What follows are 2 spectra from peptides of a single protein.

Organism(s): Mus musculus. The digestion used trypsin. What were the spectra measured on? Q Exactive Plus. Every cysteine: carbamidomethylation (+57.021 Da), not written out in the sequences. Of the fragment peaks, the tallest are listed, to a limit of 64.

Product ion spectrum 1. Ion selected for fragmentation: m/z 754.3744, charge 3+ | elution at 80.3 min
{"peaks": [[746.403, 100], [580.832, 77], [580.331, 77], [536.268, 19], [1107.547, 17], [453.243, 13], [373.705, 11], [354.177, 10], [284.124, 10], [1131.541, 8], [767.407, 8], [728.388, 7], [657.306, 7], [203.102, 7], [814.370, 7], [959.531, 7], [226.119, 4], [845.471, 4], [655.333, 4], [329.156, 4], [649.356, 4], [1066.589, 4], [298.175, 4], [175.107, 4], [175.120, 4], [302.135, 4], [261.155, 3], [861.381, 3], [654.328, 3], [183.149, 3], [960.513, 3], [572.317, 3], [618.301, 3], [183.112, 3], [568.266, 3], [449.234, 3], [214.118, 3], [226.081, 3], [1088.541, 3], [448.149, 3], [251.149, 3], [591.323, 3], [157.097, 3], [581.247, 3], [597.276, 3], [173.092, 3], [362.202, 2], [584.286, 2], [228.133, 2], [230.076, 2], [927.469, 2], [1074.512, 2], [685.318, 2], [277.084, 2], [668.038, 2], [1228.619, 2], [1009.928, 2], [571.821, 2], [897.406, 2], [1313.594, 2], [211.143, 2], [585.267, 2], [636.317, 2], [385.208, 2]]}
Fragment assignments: 261.16 -> y2 +NK | 362.20 -> y3 +T | 449.23 -> y4 +S | 536.27 -> y5 +S | 649.36 -> y6 +L | 746.40 -> y7 +P | 373.71 -> y7^2 | 845.47 -> y8 +V | 1088.54 -> y10 +EN | 618.30 -> y11^2 +M[+15.9949] | 203.10 -> b2 +TT | 655.33 -> b7 | 173.09 -> y3-17^2 | 728.39 -> y7-18 | 1228.62 -> y12-64 | 175.11 -> a2 | 226.12 -> int PGA | 298.18 -> int PLS | 354.18 -> int PGAQ | 385.21 -> int PLSS | 448.15 -> int GM[+15.9949]EN | 453.24 -> int PGAQV
Top candidate: TTPGAQVSNLGM[+15.9949]ENVPLSSTNK
Estimated confidence: 99%

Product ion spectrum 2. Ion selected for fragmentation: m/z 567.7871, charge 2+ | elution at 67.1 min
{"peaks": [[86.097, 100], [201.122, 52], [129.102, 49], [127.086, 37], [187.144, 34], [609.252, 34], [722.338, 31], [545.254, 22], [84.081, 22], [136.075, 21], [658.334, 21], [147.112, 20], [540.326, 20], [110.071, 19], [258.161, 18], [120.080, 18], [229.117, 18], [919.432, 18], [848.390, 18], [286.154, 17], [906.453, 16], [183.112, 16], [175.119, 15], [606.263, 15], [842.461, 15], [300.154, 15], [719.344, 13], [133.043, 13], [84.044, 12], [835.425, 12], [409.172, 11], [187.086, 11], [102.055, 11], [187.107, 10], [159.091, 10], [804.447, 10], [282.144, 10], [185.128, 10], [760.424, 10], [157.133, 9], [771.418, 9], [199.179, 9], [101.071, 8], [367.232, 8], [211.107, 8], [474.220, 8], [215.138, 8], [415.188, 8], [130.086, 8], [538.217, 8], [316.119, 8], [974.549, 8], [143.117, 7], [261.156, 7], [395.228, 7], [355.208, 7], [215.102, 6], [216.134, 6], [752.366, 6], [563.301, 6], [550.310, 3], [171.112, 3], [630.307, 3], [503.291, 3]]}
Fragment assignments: 147.11 -> y1 +K | 409.17 -> y3 +M[+15.9949]D | 538.22 -> y4 +E | 609.25 -> y5 +A | 722.34 -> y6 +L | 835.43 -> y7 +L | 906.45 -> y8 +A | 229.12 -> b2 +EV | 300.15 -> b3 +A | 129.10 -> y1-18 | 130.09 -> y1-17 | 474.22 -> y4-64 | 545.25 -> y5-64 | 658.33 -> y6-64 | 771.42 -> y7-64 | 842.46 -> y8-64 | 211.11 -> b2-18 | 282.14 -> b3-18 | 395.23 -> b4-18 | 102.06 -> a1 | 201.12 -> a2 | 84.04 -> imm(E-18) | 84.08 -> imm(K-17) | 86.10 -> imm(L/I)
Top candidate: EVALLAEM[+15.9949]DK
Estimated confidence: 99%

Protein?
Spermatogenesis-associated serine-rich protein 2 (Spats2, Q8K1N4).

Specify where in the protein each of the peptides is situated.
TTPGAQVSNLGMENVPLSSTNK (211-232), EVALLAEMDK (285-294).

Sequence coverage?
Coverage: 32 of 545 residues, 6%.